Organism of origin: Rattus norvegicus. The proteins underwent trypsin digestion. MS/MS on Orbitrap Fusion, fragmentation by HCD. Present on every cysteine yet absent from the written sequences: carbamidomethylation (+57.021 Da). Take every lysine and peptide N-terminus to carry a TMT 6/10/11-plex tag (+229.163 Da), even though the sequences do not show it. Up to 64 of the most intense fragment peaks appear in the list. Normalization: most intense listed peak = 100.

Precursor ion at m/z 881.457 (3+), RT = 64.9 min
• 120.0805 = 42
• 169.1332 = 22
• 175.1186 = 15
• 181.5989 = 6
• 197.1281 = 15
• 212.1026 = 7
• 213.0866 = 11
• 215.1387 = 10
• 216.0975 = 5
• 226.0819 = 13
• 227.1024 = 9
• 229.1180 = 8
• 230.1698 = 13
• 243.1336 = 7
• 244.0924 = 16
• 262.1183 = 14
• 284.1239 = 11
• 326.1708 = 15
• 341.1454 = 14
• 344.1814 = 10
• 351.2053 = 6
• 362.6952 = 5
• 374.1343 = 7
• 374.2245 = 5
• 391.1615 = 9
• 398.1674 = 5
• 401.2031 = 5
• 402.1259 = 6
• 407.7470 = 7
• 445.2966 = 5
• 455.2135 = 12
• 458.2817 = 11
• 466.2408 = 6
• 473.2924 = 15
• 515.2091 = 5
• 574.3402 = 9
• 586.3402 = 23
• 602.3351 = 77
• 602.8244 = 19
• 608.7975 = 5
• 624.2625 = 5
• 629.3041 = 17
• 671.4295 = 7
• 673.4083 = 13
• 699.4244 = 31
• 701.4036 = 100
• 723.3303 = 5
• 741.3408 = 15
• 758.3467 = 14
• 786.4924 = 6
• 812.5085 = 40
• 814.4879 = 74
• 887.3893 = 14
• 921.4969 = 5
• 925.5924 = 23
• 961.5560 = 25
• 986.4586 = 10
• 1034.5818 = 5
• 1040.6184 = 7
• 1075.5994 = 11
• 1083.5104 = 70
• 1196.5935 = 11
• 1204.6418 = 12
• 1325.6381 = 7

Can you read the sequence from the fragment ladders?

Precursor m/z 881.457 at 3+ works out to 2641.349 Da neutral mass.

y ladder, read from the C-terminal end, beginning with water plus a proton (19.018):
y1 175.1186: +156.1008 = R
y(n) 466.2408: +291.1222 = a gap (could be Q + Y, in either order)
y(n) 629.3041: +163.0633 = Y
y(n) 758.3467: +129.0426 = E
y(n) 887.3893: +129.0426 = E
y(n) 986.4586: +99.0693 = V
y(n) 1083.5104: +97.0518 = P
y(n) 1196.5935: +113.0831 = L/I
y(n) 1325.6381: +129.0446 = E
Mass difference, last y ion to MH+: 1316.72 = a stretch of undetermined residues

b ladder (N-terminus first), start = proton (1.007):
b2 374.2245: +373.2172 = a gap (could be G + S, after taking off the terminal +229.16, in either order)
b3 473.2924: +99.0679 = V
b4 602.3351: +129.0427 = E
b5 701.4036: +99.0685 = V
b6 814.4879: +113.0843 = L/I
b7 961.5560: +147.0681 = F
b8 1075.5994: +114.0434 = N
b9 1204.6418: +129.0424 = E

Across the two ladders, b 1204.6418 to the complement of y 1325.6381: 113.08 = L/I

These steps get as far as (373.2172 Da)VEVLFNELELPVEEY(291.1222 Da)R, leaving the gaps open. Any L could be I.

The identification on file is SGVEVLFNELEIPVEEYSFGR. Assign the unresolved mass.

Gap 373.2172 -> [TMT6plex]-SG (373.216)
Gap 291.1222 -> SFG (291.122)
Calculated mass 2641.348 Da; observed 2641.349 Da.

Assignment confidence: 99%
Annotation:
immonium F: 120.0805
int. PV-CO: 169.1332
y1: 175.1186
int. PV: 197.1281
int. EL-CO: 215.1387
int. NE-CO: 216.0975
int. NE-H2O: 226.0819
int. VE: 229.1180
whole tag: 230.1698
int. EL: 243.1336
int. NE: 244.0924
int. FN: 262.1183
int. PVE: 326.1708
b2: 374.2245
int. FNE: 391.1615
a3: 445.2966
int. PVEE: 455.2135
y4: 466.2408
b3: 473.2924
a4: 574.3402
b4: 602.3351
y5: 629.3041
a5: 673.4083
b5: 701.4036
y6: 758.3467
a6: 786.4924
b6: 814.4879
y7: 887.3893
b7: 961.5560
y8: 986.4586
b8: 1075.5994
y9: 1083.5104
y10: 1196.5935
b9: 1204.6418
y11: 1325.6381